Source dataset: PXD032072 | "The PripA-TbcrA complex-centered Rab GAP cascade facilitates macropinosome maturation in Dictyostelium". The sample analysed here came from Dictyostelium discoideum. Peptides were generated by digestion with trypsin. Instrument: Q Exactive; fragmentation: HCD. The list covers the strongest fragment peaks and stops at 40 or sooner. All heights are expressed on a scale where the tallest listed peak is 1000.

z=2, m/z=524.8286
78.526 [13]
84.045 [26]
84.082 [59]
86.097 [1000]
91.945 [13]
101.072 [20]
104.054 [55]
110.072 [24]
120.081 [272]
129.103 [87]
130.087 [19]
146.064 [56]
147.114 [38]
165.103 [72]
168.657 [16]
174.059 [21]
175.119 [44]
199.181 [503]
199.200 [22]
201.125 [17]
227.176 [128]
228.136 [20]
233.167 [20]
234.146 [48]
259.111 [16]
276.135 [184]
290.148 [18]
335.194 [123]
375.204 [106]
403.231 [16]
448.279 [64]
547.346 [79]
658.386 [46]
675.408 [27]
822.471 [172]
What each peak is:
y_1 +K 147.114
y_2 +S 234.146
y_3 +T 335.194
y_4 +I 448.279
y_5 +V 547.346
y_6 +Q 675.408
y_7 +F 822.471
b_2 +LI 227.176
y_1-H2O 129.103
y_1-NH3 130.087
y_6-NH3 658.386
y_7-NH3 2+ 403.231
a_2 199.181
internal QV 228.136
internal FQ 276.135
internal FQV 375.204
imm(Q-NH3) 84.045
imm(K-NH3) 84.082
imm(L/I) 86.097
imm(Q) 101.072
imm(F) 120.081
Leading candidate: LIFQVITSK
Certainty: 99%
Also possible: n/a
PTMs: none
Molecular formula: C50H85N11O13
Theoretical neutral mass: 1047.6328 Da
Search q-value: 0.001
From protein: 26S proteasome regulatory subunit 6B homolog (psmC4, P34123)
Position in protein: 328-336
Order not shown by the fragments: none